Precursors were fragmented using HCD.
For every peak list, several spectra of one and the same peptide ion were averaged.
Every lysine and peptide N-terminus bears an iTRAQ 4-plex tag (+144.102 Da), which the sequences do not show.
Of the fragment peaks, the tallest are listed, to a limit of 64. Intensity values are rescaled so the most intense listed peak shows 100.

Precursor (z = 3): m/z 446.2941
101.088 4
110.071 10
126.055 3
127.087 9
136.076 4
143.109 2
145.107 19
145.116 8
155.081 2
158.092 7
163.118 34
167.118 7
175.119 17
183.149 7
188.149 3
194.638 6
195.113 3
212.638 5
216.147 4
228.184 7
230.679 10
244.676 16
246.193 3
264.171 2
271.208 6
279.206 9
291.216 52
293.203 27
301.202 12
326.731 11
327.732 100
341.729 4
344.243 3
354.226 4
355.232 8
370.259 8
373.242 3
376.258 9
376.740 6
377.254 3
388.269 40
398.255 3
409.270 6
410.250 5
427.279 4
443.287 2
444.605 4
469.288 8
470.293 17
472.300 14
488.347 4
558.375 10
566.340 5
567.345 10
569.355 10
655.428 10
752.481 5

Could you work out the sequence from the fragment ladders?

The neutral mass calculated from the precursor m/z 446.2941 and charge 3+ is 1335.860 Da.

Reading the y ions from the C-terminus, with water plus a proton (19.018) as the start:
y1 291.216: +272.198 = K(+144.10)
y2 388.269: +97.053 = P
y4 558.375: +170.106 = perhaps A + V, or G + L/I (order unknown)
y5 655.428: +97.053 = P
y6 752.481: +97.053 = P
Remainder from the last y ion to MH+: 584.39 = an open gap

Reading the b ions from the N-terminus, with a proton (1.007) as the start:
b1 216.147: +215.140 = A with the terminal +144.10
b2 488.347: +272.200 = K(+144.10)

Given the precursor mass, the b ion at 488.347 and the y ion at 752.481 break bonds that are 97.05 apart: P

So far the sequence reads AKPPP[gap 170.106]PK, with masses in place of the unread parts.

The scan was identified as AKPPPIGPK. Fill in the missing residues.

Gap 170.106 -> IG (170.106)
The whole peptide comes to 1335.860 Da, against 1335.860 measured.

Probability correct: 0.99
Matched peaks: whole tag (145.107); a1 (188.149); y2^2+ (194.638); b1 (216.147); b2^2+ (244.676); y1 (291.216); b3^2+ (293.203); b4^2+ (341.729); y2-H2O (370.259); y6^2+ (376.740); y2 (388.269); y3-H2O (427.279); b2 (488.347); y4 (558.375); y5 (655.428); y6 (752.481)